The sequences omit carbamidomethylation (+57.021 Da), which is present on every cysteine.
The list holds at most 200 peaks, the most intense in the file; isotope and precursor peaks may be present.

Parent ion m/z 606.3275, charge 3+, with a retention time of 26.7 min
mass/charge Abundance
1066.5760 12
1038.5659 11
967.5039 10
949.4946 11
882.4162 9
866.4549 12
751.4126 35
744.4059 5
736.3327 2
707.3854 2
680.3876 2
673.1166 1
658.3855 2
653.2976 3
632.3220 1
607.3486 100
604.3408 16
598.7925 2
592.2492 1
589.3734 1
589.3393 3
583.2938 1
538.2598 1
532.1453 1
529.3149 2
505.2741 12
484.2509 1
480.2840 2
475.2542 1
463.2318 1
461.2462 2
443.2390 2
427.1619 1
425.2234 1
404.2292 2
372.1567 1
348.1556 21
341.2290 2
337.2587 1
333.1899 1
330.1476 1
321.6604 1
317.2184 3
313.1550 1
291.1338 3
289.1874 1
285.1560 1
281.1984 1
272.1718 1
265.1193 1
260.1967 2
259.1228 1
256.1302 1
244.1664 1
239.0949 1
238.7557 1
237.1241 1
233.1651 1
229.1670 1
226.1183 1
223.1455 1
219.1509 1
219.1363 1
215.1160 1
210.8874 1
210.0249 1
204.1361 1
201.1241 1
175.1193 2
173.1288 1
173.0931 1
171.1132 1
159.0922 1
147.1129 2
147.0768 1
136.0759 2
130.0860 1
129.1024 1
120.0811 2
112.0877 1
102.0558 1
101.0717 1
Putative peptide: ALRPGQGADTVFVTATGR
Conf.: 99%
PTMs: none
Cleavages seen: 11 of 17
Species: Chlamydomonas reinhardtii
Measured neutral mass: 1815.961 Da
Explained peaks: 101.07 (imm. Q); 112.09 (imm. R-NH3); 120.08 (imm. F); 173.09 (int(TA)); 173.13 (int(TV-CO)); 175.12 (y1+); 201.12 (int(TV)); 215.12 (y2-NH3+); 333.19 (y3+); 341.23 (b3+); 404.23 (y4+); 425.22 (b9-NH3++); 475.25 (b10-H2O++); 484.25 (b10++); 505.27 (y5+); 604.34 (y6+); 680.39 (b7+); 707.39 (b14++); 751.41 (b8+); 866.45 (b9+); 949.49 (b10-H2O+); 967.50 (b10+); 1066.58 (b11+)

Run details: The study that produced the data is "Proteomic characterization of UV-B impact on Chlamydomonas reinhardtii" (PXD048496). Biological source: Chlamydomonas reinhardtii. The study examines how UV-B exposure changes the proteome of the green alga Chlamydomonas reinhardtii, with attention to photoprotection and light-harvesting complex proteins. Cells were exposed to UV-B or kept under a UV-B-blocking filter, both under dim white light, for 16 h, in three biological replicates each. Recorded for this sample: material: cells, membrane-enriched pellet; treatment: control (UV-B blocked); time: 16 h; medium: High Salt Medium. Enzyme used for proteolysis: trypsin. For these measurements the instrument was Q Exactive HF.